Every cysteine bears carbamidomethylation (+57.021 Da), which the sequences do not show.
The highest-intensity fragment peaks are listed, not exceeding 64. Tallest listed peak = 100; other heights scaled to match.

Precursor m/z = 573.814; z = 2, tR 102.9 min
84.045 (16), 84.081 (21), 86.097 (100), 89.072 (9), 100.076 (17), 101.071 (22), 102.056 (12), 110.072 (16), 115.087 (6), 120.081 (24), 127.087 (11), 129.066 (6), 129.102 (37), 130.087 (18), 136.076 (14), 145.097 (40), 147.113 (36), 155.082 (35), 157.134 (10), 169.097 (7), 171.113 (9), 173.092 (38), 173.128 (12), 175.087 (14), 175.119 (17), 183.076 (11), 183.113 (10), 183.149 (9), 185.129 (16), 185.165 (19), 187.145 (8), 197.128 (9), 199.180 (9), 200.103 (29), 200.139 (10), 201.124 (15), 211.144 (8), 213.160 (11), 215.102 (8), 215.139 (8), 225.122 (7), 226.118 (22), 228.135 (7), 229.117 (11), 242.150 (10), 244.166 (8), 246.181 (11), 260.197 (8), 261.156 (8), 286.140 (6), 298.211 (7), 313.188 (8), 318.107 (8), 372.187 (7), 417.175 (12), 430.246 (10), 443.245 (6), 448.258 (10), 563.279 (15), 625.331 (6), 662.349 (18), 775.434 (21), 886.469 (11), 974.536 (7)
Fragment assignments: immonium Q-17 84.045, immonium K-17 84.081, immonium L/I 86.097, immonium Q 101.071, y1-18 129.102, y1-17 130.087, a2 145.097, y1 147.113, b2-18 155.082, b2 173.092, int(IV-28) 185.165, int(AQ) 200.103, int(IV) 213.160, int(VD) 215.102, b3-18 226.118, int(QI) 242.150, y2 246.181, int(AQI) 313.188, int(DW[+15.9949]) 318.107, b4 372.187, int(VDW[+15.9949]) 417.175, y3-18 430.246, y7-18^2 443.245, y3 448.258, y4 563.279, y5 662.349, y6 775.434, y7-17 886.469, y8 974.536
Assignment: ATAQIVDW[+15.9949]VK (confidence 90%)
Mods: oxidation on W8
Formula: C52H83N13O16
Bonds covered: 7 of 9
From protein: Protein disulfide-isomerase 1 (pdi-1, Q17967)
Measured neutral mass: 1145.613 Da

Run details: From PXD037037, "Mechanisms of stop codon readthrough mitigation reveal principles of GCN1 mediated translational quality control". Species in the dataset: Caenorhabditis elegans and Homo sapiens. Enzyme: trypsin. Fragment spectra were generated by HCD and measured on Q Exactive HF.